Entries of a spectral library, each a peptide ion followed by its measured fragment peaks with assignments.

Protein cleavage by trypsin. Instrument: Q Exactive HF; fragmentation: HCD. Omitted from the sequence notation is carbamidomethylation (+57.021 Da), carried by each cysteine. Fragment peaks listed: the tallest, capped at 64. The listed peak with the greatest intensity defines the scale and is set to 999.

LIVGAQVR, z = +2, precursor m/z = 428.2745
101.07 [18] [immonium Q] 110.07 [17] 120.08 [93] 129.07 [12] [internal-GA] 129.10 [36] [internal-VG-CO]
130.09 [26] 136.08 [31] 147.11 [23] 157.10 [18] [internal-VG] 165.10 [15]
173.13 [30] 175.12 [102] [y1] 185.16 [28] 199.18 [667] [a2] 200.10 [10] [internal-AQ]
200.14 [11] [internal-QV-CO] 201.12 [11] 208.95 [199] 216.10 [11] 224.75 [11]
227.18 [176] [b2] 228.13 [10] [internal-QV] 245.16 [13] 257.12 [14] [internal-GAQ] 257.16 [22] [y2-NH3]
274.19 [12] [y2] 315.19 [19] [y6++] 318.92 [42] 356.19 [40] [internal-VGAQ] 358.22 [14]
402.25 [15] [y3] 414.76 [32] 455.26 [12] 473.28 [52] [y4] 496.25 [10]
513.28 [14] [y5-NH3] 530.30 [460] [y5] 580.31 [22] 612.34 [31] [y6-NH3] 629.37 [999] [y6]
691.34 [12] 742.45 [62] [y7]
Chance of being right: 99%